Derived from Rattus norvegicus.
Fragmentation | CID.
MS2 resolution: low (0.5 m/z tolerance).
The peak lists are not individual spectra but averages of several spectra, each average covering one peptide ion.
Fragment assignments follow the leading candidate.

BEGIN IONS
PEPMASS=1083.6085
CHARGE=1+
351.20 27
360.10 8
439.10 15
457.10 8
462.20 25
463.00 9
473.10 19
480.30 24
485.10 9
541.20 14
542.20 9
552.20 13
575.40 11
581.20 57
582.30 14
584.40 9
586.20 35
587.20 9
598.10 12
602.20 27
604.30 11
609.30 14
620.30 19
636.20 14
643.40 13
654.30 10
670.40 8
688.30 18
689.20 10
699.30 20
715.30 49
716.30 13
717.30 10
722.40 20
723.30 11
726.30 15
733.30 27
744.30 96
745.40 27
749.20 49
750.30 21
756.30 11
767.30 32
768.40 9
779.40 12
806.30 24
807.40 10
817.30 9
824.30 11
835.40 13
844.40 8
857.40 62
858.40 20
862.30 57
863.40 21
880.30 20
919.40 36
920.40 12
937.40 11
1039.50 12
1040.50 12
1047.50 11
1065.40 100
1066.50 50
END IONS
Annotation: 351.20 [y3]; 581.20 [y5]; 744.30 [y6]; 857.40 [y7]; 604.30 [b5]; 733.30 [b6]; 937.40 [b8]; 462.20 [y4-H2O]; 726.30 [y6-H2O]; 586.20 [b5-H2O]; 715.30 [b6-H2O]; 862.30 [b7-H2O]; 919.40 [b8-H2O]; 1065.40 [precursor-H2O]; 582.30 [y5 M+1]; 587.20 [b5-H2O M+1]; 716.30 [b6-H2O M+1]; 745.40 [y6 M+1]; 858.40 [y7 M+1]; 863.40 [b7-H2O M+1]; 920.40 [b8-H2O M+1]
ID: LLIYTEFGK, probability 0.99
Elemental formula: C53H82N10O14
Matched intensity: 52%
Backbone bonds with an ion: 6 of 8
Order not fixed by the main ion series: F7-G8